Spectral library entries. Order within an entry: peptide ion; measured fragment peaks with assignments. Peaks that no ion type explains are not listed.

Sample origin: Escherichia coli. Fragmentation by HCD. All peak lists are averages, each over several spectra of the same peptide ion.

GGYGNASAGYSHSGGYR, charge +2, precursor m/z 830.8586
136.076 67 imm Y
175.119 15 y1+
335.136 15 b4+
432.151 19 b5-NH3+
452.227 21 y4+
475.193 21 int YSHS
503.189 20 b6-NH3+
520.214 17 b6+
539.260 29 y5+
606.774 11 y12++
676.315 25 y6+
763.346 44 y7+
821.860 14 precursor-H2O++
822.353 25 precursor-NH3++
926.405 20 y8+
983.436 84 y9+
1054.472 66 y10+
1141.503 100 y11+
1212.545 36 y12+
1383.602 12 y14+
Posterior probability: 99%

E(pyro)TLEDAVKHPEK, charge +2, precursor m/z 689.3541
102.055 11 imm E
129.102 55 y1-H2O+
130.087 15 y1-NH3+
147.113 37 y1+
199.108 12 int PE-CO
227.103 26 int PE
235.120 11 int HP
243.134 20 int LE
258.145 10 y2-H2O+
276.155 16 y2+
308.160 26 b3-H2O+
326.172 17 b3+
358.162 14 int LED
373.208 100 y3+
455.213 13 b4+
462.250 20 y8++
492.257 25 y4-H2O+
510.267 34 y4+
517.766 11 y9-H2O++
526.774 14 y9++
570.241 33 b5+
583.316 10 y10++
616.302 19 b11++
638.362 27 y5+
641.280 21 b6+
680.349 28 precursor-H2O++
737.432 18 y6+
808.472 24 y7+
923.496 30 y8+
987.490 70 b9-H2O+
1052.536 13 y9+
1249.652 20 y11-NH3+
Posterior probability: 99%

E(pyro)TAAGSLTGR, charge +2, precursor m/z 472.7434
115.086 6 int AA-CO
143.081 7 int AA
159.075 5 int TG
175.117 26 y1+
195.074 5 b2-H2O+
232.138 12 y2+
258.148 9 y5-H2O++
266.111 27 b3-H2O+
284.121 12 b3+
316.159 6 y3-NH3+
327.167 7 a4+
333.184 23 y3+
355.156 13 b4+
446.267 19 y4+
481.203 6 b6-H2O+
533.297 24 y5+
572.309 16 y6-H2O+
590.319 100 y6+
643.350 7 y7-H2O+
661.355 27 y7+
Posterior probability: 99%

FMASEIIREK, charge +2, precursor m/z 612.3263
86.097 100 imm L/I
104.053 20 imm M
120.081 58 imm F
129.103 99 y1-H2O+
130.087 18 y1-NH3+
147.113 29 y1+
251.122 99 a2+
279.116 47 b2+
473.274 14 y8++
545.339 15 y4+
658.424 18 y5+
787.469 15 y6+
874.501 39 y7+
945.538 86 y8+
Posterior probability: 99%